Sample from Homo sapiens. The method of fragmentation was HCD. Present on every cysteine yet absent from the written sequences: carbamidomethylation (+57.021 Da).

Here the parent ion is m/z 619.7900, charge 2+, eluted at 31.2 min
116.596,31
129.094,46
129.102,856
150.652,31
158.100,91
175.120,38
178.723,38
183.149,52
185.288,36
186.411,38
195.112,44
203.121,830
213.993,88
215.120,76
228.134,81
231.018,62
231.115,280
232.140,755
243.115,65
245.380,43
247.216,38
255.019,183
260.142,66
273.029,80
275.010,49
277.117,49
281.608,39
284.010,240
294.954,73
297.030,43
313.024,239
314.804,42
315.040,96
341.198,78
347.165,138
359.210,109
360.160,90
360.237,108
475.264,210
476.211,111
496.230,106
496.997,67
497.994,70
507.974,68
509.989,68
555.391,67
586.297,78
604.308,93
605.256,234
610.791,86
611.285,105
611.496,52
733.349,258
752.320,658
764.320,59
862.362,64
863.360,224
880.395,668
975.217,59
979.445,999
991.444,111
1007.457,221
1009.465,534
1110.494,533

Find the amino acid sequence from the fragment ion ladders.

The precursor has m/z 619.7900 and charge 2+, which gives a neutral mass of 1237.565 Da.

Stepping through the y ions from the C-terminus, beginning from water plus a proton (19.018):
y1 175.120: +156.102 = R
y2 232.140: +57.020 = G
y3 347.165: +115.025 = maybe D
y4 476.211: +129.046 = E
y5 605.256: +129.045 = E
y6 752.320: +147.064 = F
y7 880.395: +128.075 = Q
y8 979.445: +99.050 = V
y9 1110.494: +131.049 = M
Going from the last y ion to the whole peptide (MH+): 128.08 = K

From the N-terminus, the b series, with one proton (1.007) as its origin:
b2 260.142: +259.135 = a gap that may be K + M (this step gives no order)
b3 359.210: +99.068 = V
b(n) 1007.457: +648.247 = a stretch that the mass alone does not identify
How far from the last b ion to MH+ minus water? 213.11 = a gap that may be G + R, or N + V (this step gives no order)

Partial sequence: KMVQFEE[gap 115.025]GR.

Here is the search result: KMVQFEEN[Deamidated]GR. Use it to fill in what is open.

Gap 115.025 -> N[Deamidated] (115.027)
The whole peptide comes to 1237.576 Da, against 1237.565 measured.

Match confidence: fairly confident
Labelled peaks:
y1 175.120
MV-CO internal 203.121
VQ internal 228.134
MV internal 231.115
y2 232.140
b2-NH3 243.115
b2 260.142
FE internal 277.117
b3-H2O 341.198
y3 347.165
b3 359.210
y4 476.211
y5 605.256
parent-H2O²⁺ 610.791
parent-NH3²⁺ 611.285
y6 752.320
y7-H2O 862.362
y7-NH3 863.360
y7 880.395
y8 979.445
b8 1007.457
y9 1110.494